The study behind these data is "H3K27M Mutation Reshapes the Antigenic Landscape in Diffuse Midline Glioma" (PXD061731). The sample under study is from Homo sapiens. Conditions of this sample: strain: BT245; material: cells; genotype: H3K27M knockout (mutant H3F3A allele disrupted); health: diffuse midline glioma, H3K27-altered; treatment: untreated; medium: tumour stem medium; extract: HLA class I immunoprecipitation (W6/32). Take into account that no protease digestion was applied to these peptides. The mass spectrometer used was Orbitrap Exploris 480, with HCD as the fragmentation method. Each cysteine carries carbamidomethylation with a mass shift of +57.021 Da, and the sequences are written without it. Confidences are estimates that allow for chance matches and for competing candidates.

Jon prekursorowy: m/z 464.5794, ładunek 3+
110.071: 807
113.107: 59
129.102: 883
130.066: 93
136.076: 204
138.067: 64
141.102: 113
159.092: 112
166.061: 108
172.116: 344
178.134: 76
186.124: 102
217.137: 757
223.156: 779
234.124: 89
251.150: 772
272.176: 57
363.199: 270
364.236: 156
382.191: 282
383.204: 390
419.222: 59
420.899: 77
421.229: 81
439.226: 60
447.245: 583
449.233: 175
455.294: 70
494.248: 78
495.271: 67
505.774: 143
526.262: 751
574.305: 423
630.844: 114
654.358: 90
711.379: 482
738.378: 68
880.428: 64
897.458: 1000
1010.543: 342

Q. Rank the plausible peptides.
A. MLHIWGKYTRS (prob. 99%)

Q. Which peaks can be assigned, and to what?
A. y7 at 897.458 | H immonium at 110.071 | internal LH-CO at 223.156 | internal LH at 251.150 | a2 at 217.137 | y4 at 526.262 | y6 at 711.379 | y9^2 at 574.305 | y9^3 at 383.204 | y8 at 1010.543 | b3 at 382.191 | y3 at 363.199 | Y immonium at 136.076 | y7^2 at 449.233 | internal LHI at 364.236 | y8^2 at 505.774 | y10^2 at 630.844 | W immonium at 159.092 | internal GK at 186.124 | y5 at 654.358 | y10^3 iso1 at 421.229 | internal HIWG at 494.248 | y10^3 at 420.899 | b6 at 738.378 | b4 at 495.271 | y7-NH3 at 880.428